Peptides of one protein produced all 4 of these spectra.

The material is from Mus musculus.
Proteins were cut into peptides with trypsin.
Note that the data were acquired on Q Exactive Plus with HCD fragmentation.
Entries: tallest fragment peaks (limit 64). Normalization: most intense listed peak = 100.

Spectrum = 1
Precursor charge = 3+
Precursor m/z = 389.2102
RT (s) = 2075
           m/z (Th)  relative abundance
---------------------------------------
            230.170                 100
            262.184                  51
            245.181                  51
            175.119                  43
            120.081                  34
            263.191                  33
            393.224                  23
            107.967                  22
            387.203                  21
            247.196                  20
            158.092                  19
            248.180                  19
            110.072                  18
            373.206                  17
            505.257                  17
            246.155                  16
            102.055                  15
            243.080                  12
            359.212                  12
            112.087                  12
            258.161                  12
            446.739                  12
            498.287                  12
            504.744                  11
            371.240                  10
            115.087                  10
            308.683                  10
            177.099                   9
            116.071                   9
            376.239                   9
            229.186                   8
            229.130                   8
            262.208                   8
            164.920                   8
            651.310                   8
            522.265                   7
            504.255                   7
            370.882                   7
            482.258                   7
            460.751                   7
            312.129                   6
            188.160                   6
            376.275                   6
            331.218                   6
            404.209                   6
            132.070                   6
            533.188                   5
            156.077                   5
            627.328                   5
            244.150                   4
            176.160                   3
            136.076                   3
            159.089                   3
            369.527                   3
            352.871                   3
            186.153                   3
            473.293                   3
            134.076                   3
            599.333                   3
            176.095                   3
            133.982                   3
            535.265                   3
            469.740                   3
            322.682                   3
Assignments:
mz,ion
102.06,E immonium
112.09,R-NH3 immonium
120.08,F immonium
158.09,y1-NH3
175.12,y1
229.13,y2-NH3
230.17,tag ion
246.16,y2
258.16,b2^2
322.68,b3^2
331.22,a1
359.21,b1
387.20,b4^2
393.22,y3
404.21,y6^2
498.29,b2-NH3
504.26,y4-H2O
522.27,y4
627.33,b3-NH3
651.31,y5
Top hit: [TMT6plex]-EREEFAR (prob. 0.99)

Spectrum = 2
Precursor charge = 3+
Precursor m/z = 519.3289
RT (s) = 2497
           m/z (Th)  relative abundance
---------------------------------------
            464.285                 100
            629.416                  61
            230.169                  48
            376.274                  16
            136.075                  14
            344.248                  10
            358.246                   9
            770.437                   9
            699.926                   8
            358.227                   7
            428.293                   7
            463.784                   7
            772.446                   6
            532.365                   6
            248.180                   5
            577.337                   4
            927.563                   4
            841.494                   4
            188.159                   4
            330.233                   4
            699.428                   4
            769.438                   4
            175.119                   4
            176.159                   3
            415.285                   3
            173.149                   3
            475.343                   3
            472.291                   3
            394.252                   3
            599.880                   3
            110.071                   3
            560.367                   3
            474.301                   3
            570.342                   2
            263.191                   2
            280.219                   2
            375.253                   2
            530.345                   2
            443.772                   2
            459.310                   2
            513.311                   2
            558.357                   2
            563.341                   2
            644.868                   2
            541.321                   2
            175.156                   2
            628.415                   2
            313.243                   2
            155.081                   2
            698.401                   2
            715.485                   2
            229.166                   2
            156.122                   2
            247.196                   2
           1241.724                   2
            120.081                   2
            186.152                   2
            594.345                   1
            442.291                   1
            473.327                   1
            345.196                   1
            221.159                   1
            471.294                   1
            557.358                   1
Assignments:
mz,ion
155.08,internal PG
230.17,tag ion
330.23,a1
358.23,b1
358.25,b2^2
376.27,y1
464.29,b4^2
475.34,y2
532.37,y3
541.32,b6^2
570.34,internal K[TMT6plex]PD
599.88,y7^2
629.42,y4
715.49,b2
841.49,y6
927.56,b4
Top hit: [TMT6plex]-QK[TMT6plex]PDPGVK[TMT6plex] (prob. 0.99)

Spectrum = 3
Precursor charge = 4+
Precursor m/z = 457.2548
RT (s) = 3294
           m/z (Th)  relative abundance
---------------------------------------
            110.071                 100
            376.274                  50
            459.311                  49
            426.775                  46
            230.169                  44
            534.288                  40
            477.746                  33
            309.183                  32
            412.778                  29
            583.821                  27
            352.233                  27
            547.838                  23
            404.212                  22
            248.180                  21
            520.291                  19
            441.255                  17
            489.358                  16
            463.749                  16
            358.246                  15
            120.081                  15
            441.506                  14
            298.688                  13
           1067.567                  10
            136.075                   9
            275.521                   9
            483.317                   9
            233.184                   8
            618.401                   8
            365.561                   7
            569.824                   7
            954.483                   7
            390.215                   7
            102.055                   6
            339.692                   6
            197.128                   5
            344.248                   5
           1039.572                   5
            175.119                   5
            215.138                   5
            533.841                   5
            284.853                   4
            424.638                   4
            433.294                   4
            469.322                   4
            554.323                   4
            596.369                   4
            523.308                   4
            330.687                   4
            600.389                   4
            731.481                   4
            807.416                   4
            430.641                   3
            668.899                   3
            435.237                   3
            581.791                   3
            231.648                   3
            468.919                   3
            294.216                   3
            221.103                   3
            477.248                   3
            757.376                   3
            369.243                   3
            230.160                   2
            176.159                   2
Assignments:
mz,ion
102.06,E immonium
110.07,H immonium
120.08,F immonium
136.08,Y immonium
230.17,tag ion
298.69,y3-CH4SO^2
330.69,y3^2
339.69,b3^2
376.27,y1
404.21,b4^2
435.24,b8^3
441.26,p-CH4SO^4
441.51,p-CH4SO^4 isotope
459.31,y2-CH4SO
477.75,b5^2
523.31,y2
534.29,b6^2
583.82,b7^2
596.37,y3-CH4SO
807.42,b4
954.48,b5
1039.57,a6
1067.57,b6
Top hit: [TMT6plex]-RYEEFLVHM[Oxidation]K[TMT6plex] (prob. 0.99)

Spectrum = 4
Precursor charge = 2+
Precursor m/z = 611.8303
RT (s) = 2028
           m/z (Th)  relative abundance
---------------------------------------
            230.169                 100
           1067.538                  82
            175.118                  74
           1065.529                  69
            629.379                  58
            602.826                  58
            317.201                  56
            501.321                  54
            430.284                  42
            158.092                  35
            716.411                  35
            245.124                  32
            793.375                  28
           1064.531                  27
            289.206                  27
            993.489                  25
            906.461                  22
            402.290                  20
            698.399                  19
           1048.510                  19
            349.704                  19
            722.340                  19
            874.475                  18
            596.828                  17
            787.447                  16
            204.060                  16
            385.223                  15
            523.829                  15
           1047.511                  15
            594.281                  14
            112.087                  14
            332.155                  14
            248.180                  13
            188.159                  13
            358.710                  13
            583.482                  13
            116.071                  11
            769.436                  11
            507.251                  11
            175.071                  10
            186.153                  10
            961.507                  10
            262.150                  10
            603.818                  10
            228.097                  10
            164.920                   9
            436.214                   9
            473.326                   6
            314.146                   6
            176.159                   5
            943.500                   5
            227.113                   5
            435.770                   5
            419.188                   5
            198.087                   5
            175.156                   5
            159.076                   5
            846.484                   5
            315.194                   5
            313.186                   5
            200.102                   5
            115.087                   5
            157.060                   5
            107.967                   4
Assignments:
mz,ion
112.09,R-NH3 immonium
157.06,internal SS-H2O
158.09,y1-NH3
159.08,internal SA
175.07,internal SS
175.12,y1
200.10,internal AQ
230.17,tag ion
245.12,y2-NH3
262.15,y2
289.21,a1
313.19,internal LAQ
317.20,b1
332.16,y3-NH3
402.29,a2
419.19,y4-NH3
430.28,b2
436.21,y4
473.33,a3
501.32,b3
507.25,y5
594.28,y6
602.83,p-H2O^2
629.38,b4
698.40,b5-H2O
716.41,b5
722.34,y7
769.44,b6-H2O
787.45,b6
793.38,y8
846.48,a7
874.48,b7
906.46,y9
943.50,b8-H2O
961.51,b8
Top hit: [TMT6plex]-SLAQSASSSR (prob. 0.99)

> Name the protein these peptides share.
G patch domain-containing protein 1 (Gpatch1, Q9DBM1).

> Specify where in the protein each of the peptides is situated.
QKPDPGVK (182-189), SLAQSASSSR (465-474), RYEEFLVHMK (515-524), EREEFAR (547-553).

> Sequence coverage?
35 of 930 amino acid residues (4%).